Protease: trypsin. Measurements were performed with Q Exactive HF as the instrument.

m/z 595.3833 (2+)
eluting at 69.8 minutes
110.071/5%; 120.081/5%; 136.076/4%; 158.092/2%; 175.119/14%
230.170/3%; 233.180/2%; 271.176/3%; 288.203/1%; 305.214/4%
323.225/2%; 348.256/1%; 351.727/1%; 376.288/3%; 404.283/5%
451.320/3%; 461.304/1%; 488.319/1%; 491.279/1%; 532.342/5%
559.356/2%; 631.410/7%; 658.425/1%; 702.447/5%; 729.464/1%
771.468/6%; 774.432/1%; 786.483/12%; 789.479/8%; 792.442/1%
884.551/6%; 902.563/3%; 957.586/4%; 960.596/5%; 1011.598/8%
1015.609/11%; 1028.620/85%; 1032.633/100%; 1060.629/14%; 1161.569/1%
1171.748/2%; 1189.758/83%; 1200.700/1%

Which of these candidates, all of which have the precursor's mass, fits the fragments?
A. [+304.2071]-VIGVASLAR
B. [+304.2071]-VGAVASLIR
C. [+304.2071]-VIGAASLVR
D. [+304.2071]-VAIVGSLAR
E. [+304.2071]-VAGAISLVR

Candidate B, [+304.2071]-VGAVASLIR.

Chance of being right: 99%
Assignments: y1-NH3 (158.092); y1 (175.119); y2-NH3 (271.176); y2 (288.203); whole tag (305.214); a1 (376.288); b1 (404.283); b2 (461.304); y4 (488.319); b3 (532.342); y5 (559.356); b4 (631.410); y6 (658.425); b5 (702.447); y7 (729.464); b6-H2O (771.468); y8 (786.483); b6 (789.479); b7-H2O (884.551); b7 (902.563); prec (1189.758)